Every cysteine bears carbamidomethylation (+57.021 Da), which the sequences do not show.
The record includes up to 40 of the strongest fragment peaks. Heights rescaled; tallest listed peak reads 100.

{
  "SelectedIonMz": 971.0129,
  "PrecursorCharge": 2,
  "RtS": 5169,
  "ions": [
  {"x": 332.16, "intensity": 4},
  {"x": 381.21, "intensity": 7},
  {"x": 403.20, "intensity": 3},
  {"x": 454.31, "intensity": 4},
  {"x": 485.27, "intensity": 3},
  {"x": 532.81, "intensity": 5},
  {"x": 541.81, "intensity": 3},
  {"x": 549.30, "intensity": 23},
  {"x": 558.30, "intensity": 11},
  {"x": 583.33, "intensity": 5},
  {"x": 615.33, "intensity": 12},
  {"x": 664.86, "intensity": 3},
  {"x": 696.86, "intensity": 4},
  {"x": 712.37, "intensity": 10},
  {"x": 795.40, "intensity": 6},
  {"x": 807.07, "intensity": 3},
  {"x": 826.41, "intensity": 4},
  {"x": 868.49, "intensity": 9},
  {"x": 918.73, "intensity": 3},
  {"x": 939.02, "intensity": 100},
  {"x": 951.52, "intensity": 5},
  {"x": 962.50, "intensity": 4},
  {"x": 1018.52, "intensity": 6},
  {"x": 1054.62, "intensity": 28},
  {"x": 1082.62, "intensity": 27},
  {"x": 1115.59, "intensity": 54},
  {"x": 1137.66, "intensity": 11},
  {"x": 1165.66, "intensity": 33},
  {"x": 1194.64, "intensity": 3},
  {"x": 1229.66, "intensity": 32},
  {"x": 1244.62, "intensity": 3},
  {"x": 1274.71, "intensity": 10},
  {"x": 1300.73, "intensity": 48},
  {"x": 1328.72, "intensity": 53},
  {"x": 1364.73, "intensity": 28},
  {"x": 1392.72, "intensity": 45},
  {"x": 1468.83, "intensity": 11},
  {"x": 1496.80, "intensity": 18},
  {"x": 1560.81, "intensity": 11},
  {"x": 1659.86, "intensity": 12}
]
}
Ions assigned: y3 +YAK at 381.21 | y5 +PA at 549.30 | y6 +Y at 712.37 | b4 at 454.31 | b8 at 868.49 | b9++ +T at 485.27 | b10 +I at 1082.62 | b10++ at 541.81 | b11 +M(+15.99) at 1229.66 | b11++ at 615.33 | b12 +Y at 1392.72 | b12++ at 696.86 | b14 +PA at 1560.81 | y7-CH4SO at 795.40 | b9-H2O at 951.52 | b10-H2O++ at 532.81 | b11-CH4SO at 1165.66 | b12-CH4SO at 1328.72 | a10 at 1054.62 | a12 at 1364.73 | precursor-CH4SO++ at 939.02 | precursor-NH3++ at 962.50 | int(YPA) at 332.16 | int(PAYA) at 403.20
Call: IAIRPTSETIM(+15.99)YPAYAK
Match confidence: good, 90%
Could also be: none close
Theoretical neutral mass: 1940.0077 Da | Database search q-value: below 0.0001 | Order not shown by the fragments: I1-R4, P5-E8, P13-A14, Y15-K17

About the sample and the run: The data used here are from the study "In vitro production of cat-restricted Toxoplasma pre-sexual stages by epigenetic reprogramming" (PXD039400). The study covers Homo sapiens and Toxoplasma gondii RH. The digestion used trypsin. What were the spectra measured on? Q Exactive HF.